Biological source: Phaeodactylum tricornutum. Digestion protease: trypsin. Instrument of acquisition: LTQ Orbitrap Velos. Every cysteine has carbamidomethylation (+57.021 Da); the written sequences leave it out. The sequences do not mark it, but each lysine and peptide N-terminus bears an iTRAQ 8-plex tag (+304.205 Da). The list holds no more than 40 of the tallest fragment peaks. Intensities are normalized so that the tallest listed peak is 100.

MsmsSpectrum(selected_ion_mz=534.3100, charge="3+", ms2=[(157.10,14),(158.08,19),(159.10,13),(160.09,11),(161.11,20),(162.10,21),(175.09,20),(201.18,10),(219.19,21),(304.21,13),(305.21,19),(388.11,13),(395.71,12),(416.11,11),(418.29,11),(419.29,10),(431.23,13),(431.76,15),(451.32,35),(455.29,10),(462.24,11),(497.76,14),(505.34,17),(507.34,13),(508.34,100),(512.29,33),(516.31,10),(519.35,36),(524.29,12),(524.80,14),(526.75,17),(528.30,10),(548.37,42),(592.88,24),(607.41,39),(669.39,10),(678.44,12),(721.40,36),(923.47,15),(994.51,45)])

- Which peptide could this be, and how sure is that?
  TISDW[+15.9949]AVGK
Assignment confidence: 90%

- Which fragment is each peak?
  451.32: y1; 508.34: y2; 607.41: y3; 304.21: y3++; 678.44: y4; 721.40: b4; 923.47: b5; 994.51: b6; 528.30: precursor-H2O+++; 157.10: internal-VG; 305.21: tag ion

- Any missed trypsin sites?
  No missed sites.

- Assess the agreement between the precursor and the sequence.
  The computed m/z is 534.3100; the error is therefore 0.0 ppm.